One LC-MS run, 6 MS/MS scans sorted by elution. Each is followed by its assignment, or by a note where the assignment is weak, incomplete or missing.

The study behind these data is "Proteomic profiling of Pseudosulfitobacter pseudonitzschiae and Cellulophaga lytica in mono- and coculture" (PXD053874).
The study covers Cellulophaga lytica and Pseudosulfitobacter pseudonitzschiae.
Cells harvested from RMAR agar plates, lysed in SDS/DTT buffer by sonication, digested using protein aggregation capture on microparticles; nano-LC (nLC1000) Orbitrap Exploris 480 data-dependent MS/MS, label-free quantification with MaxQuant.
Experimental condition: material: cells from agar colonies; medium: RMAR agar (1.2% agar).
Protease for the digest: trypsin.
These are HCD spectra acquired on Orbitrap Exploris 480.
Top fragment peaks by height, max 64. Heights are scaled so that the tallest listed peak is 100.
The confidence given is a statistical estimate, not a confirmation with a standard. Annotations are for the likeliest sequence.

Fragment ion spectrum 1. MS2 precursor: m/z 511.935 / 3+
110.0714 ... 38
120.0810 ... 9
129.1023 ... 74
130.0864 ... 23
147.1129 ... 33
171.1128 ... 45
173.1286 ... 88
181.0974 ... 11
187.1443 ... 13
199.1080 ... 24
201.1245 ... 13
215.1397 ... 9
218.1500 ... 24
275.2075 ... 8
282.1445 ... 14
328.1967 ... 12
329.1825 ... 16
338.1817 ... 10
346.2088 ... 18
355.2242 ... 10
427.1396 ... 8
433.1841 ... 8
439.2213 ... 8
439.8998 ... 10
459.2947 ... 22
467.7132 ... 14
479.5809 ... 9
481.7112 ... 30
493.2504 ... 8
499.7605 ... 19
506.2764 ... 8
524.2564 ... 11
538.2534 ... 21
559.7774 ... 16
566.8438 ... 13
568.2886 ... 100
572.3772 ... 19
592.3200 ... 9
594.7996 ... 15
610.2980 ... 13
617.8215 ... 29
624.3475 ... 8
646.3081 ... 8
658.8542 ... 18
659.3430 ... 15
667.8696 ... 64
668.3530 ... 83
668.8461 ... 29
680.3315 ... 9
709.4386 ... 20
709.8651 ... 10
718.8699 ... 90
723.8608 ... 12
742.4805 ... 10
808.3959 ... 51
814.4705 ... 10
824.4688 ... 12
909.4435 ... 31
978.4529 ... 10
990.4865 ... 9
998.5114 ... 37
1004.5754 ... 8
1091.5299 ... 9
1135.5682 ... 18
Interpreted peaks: 568.29 y9++; 718.87 y12++; 668.35 y11++; 129.10 y1-H2O; 171.11 a2; 110.07 H immonium; 998.51 y8; 147.11 y1; 481.71 b8++; 617.82 y10++; 199.11 b2; 218.15 y2; 130.09 y1-NH3; 459.29 y4; 538.25 b9++; 709.44 y6; 572.38 y5; 499.76 y8++; 346.21 y3; 1135.57 y9; 559.78 y9-NH3++; 329.18 y3-NH3; 659.34 y11-H2O++; 594.80 b10++; 282.14 b3-H2O; 201.12 y2-NH3; 824.47 y7; 328.20 y3-H2O; 181.10 b2-H2O; 709.87 y12-H2O++; 355.22 y6++; 338.18 internal TVH; 479.58 y12+++; 427.14 internal HC[+71.0371]D
Suggested sequence: PTTVHC[+71.0371]DHLIQAK, probability 0.90

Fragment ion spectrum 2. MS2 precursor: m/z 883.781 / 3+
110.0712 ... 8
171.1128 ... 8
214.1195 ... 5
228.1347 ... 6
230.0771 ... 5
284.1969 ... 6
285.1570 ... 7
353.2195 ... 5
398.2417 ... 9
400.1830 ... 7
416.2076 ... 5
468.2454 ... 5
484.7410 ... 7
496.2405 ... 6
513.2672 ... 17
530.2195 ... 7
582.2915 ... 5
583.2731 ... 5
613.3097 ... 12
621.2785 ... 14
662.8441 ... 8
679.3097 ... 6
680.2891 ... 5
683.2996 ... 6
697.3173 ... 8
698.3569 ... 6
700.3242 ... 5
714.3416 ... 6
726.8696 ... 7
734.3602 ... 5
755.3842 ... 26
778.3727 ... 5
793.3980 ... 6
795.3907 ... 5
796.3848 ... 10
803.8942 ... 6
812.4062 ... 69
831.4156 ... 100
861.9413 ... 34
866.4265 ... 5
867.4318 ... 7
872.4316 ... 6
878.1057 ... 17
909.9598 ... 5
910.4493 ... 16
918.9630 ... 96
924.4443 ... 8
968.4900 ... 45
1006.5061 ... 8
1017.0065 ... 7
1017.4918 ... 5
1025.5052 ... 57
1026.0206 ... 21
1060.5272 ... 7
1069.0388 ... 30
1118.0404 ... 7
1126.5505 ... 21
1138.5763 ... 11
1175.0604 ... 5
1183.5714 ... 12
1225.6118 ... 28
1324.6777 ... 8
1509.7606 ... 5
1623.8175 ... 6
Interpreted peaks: 831.42 y8; 918.96 y19++; 812.41 y17++; 1025.51 y10; 861.94 y18++; 1069.04 y22++; 1225.61 y12; 755.38 y16++; 1126.55 y23++; 513.27 b5; 878.11 parent-NH3+++; 910.45 y19-NH3++; 621.28 y6; 613.31 y12++; 1183.57 y24++; 1138.58 y11; 796.38 b8-NH3; 398.24 b4; 1324.68 y13; 110.07 H immonium; 697.32 b7-NH3; 171.11 b2; 662.84 y13++; 1006.51 b21-NH3++; 726.87 y15++; 400.18 internal GLND; 285.16 internal GLN; 1060.53 y22-NH3++; 1118.04 y23-NH3++; 484.74 y9++; 1017.01 y21-NH3++; 714.34 b7; 496.24 b5-NH3; 698.36 y14++; 228.13 internal LN; 803.89 y17-NH3++; 1623.82 y17; 284.20 b3; 230.08 internal ND; 583.27 b6-NH3; 1175.06 y24-NH3++; 909.96 b19++; 1509.76 y16; 214.12 internal NV; 582.29 b6-H2O; 734.36 y7; 416.21 y8++
Suggested sequence: LGLNDSNVNVNGGAVSLGHPLGC[+71.0371]SGAR, probability 0.90

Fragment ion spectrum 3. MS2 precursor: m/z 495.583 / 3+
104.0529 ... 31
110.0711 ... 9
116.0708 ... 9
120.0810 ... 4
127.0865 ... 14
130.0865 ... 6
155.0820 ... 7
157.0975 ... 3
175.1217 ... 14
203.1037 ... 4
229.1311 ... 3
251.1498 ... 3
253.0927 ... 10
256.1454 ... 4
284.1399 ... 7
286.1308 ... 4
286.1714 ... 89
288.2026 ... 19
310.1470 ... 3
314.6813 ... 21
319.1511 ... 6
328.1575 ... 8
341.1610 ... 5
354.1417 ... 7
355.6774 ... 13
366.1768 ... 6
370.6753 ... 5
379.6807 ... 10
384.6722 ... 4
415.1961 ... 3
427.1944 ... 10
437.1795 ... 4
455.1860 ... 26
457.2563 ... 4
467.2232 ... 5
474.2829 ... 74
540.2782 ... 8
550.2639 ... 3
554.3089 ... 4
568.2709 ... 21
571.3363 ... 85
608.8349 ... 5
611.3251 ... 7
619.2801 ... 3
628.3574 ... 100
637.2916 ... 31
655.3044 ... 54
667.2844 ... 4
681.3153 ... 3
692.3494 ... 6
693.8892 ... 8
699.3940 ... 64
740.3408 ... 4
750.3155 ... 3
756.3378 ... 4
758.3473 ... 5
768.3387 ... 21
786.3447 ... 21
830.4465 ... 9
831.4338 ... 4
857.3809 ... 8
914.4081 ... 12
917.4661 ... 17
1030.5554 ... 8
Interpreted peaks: 628.36 y5; 286.17 y4++; 571.34 y4; 474.28 y3; 699.39 y6; 655.30 b6; 637.29 b6-H2O; 104.05 M immonium; 455.19 b4; 768.34 b7-H2O; 786.34 b7; 568.27 b5; 314.68 y5++; 288.20 y2; 917.47 y8; 127.09 internal GP-CO; 175.12 y1; 914.41 b9; 253.09 internal DH; 427.19 a4; 830.45 y7; 110.07 H immonium; 540.28 a5; 328.16 b6++; 1030.56 y9; 857.38 b8; 354.14 internal TDH; 155.08 internal GP; 284.14 internal PW; 611.33 y5-NH3; 319.15 b6-H2O++; 692.35 y12++; 366.18 internal DHI; 467.22 internal TDHI; 341.16 internal GPW; 758.35 a7; 384.67 b7-H2O++; 203.10 b2; 256.15 internal PW-CO; 554.31 y4-NH3; 457.26 y3-NH3; 437.18 b4-H2O; 229.13 y3-NH3++; 251.15 internal HI; 550.26 b5-H2O
Suggested sequence: TTDHISMAGPWLR, probability 0.99

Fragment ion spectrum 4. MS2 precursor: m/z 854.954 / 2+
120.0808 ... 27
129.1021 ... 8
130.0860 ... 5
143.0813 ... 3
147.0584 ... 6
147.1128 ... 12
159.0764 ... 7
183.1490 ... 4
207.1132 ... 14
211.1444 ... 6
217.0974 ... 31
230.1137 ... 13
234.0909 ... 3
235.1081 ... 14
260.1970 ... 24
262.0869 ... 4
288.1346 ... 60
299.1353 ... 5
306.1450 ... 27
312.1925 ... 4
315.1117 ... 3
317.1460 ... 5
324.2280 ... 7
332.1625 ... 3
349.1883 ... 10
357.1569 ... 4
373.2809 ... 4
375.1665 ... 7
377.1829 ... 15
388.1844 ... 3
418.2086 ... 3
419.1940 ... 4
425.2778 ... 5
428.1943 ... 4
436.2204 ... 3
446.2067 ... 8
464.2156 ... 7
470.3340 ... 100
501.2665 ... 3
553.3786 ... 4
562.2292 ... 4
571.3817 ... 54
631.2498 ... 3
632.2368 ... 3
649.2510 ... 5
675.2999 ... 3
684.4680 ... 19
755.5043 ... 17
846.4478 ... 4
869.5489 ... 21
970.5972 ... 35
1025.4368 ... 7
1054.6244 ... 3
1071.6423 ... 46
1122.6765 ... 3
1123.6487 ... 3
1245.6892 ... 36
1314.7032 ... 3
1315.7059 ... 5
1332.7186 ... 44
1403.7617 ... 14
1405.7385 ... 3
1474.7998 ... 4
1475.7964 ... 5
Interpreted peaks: 470.33 y4; 288.13 b3-H2O; 571.38 y5; 1071.64 y10; 1332.72 y12; 1245.69 y11; 970.60 y9; 217.10 b2-H2O; 306.15 b3; 120.08 F immonium; 260.20 y2; 869.55 y8; 684.47 y6; 755.50 y7; 377.18 b4; 235.11 b2; 1403.76 y13; 207.11 a2; 230.11 internal SAA; 147.11 y1; 349.19 a4; 446.21 b5-H2O; 129.10 y1-H2O; 1025.44 b10; 324.23 internal PIL; 159.08 internal SA; 464.22 b5; 211.14 internal PI; 425.28 internal ITPI; 317.15 internal TTN; 1475.80 y14 13C; 1315.71 y12-NH3; 130.09 y1-NH3; 299.14 internal TTN-H2O; 262.09 internal SC[+71.0371]; 183.15 internal PI-CO; 1474.80 y14; 373.28 y3; 312.19 internal ITP; 1054.62 y10-NH3; 1314.70 y12-H2O; 143.08 internal AA; 436.22 a5; 388.18 internal TTNA; 234.09 internal SC[+71.0371]-CO
Suggested sequence: FSAASC[+71.0371]TTNAITPILK, probability 0.90

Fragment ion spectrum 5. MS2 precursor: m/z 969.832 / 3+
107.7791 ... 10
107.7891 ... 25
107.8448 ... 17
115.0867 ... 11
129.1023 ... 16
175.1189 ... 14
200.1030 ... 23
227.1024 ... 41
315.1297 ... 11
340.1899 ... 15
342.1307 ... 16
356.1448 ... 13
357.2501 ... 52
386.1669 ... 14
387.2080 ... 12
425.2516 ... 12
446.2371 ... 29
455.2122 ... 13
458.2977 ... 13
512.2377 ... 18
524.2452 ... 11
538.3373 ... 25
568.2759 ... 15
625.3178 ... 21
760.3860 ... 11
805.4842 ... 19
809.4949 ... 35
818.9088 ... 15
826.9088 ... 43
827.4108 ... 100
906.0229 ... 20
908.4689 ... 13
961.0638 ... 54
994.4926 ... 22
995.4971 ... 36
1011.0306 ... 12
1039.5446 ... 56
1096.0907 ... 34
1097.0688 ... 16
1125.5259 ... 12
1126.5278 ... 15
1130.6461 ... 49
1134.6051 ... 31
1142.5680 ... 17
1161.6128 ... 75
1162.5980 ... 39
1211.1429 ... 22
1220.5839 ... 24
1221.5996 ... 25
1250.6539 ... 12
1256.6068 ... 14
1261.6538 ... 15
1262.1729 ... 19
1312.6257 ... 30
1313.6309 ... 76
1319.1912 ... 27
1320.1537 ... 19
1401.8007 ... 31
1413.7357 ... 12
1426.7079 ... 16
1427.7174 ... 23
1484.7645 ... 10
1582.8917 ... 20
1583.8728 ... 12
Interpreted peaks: 1161.61 y22++; 1039.54 y20++; 1096.09 y21++; 1319.19 y25++; 1221.60 y11; 200.10 b3; 1211.14 y23++; 1261.65 y24++; 568.28 b7-H2O; 818.91 y15++; 175.12 y1; 386.17 b5; 1011.03 y19++; 115.09 a2; 524.25 y4; 315.13 internal AGAD
Suggested sequence: AAGADTVMLGSLLAGTKESPGETIIYEGR, probability 0.90

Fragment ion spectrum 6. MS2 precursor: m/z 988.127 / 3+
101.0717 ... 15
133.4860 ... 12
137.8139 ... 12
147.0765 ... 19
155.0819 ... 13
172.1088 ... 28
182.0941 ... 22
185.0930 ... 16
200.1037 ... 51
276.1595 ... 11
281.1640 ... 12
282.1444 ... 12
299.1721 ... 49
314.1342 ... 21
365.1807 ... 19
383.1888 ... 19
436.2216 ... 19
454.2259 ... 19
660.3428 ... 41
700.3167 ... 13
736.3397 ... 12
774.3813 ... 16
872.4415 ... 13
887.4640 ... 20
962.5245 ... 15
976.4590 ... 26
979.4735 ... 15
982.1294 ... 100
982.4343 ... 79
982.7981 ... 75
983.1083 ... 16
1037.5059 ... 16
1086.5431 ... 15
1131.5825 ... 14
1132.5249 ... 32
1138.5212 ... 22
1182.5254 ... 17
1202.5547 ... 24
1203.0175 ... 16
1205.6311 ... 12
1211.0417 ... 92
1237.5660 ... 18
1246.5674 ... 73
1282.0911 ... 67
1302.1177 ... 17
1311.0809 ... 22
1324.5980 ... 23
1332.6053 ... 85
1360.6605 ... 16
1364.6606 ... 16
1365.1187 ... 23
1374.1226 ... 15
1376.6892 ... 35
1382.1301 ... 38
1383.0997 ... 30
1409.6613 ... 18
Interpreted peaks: 982.13 parent-H2O+++; 1211.04 y22++; 1332.61 y25++; 1246.57 y23++; 1282.09 y24++; 200.10 b2; 299.17 b3; 1382.13 y26++; 172.11 a2; 976.46 b19++; 182.09 b2-H2O; 147.08 y1; 454.23 b5-NH3; 383.19 b4-NH3; 1237.57 y23-H2O++; 1182.53 y21++; 101.07 a1; 281.16 b3-H2O; 282.14 b3-NH3
Suggested sequence: QAVTAAGTGC(pam)MAALDAERYLASLEEIAQ + a calcium ion in place of two protons (+37.947 Da) (site open), probability 0.40